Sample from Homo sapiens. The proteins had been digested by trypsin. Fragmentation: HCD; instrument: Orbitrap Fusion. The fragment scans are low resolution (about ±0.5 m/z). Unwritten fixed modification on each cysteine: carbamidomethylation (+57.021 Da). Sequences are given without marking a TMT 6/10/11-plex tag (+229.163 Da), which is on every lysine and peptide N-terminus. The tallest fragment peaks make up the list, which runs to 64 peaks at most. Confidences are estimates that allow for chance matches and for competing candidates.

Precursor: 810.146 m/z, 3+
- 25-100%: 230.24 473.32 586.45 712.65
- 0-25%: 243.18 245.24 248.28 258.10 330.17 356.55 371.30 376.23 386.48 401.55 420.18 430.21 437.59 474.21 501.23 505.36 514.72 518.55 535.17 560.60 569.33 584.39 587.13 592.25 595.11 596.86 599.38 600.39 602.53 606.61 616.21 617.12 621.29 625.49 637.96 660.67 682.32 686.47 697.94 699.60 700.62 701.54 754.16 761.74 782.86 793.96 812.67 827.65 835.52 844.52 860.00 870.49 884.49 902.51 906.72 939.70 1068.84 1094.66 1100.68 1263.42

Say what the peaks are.
376.23 -> y1 | 473.32 -> y2 | 586.45 -> y3 | 699.60 -> y4 | 827.65 -> y5 | 599.38 -> b4 | 712.65 -> b5 | 939.70 -> b7 | 1068.84 -> b8 | 535.17 -> b8++ | 1100.68 -> y7-H2O | 906.72 -> y13-H2O++ | 474.21 -> y2 isotope

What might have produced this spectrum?
AAQVLVQELEQYQLLPK, high

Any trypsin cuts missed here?
None were missed.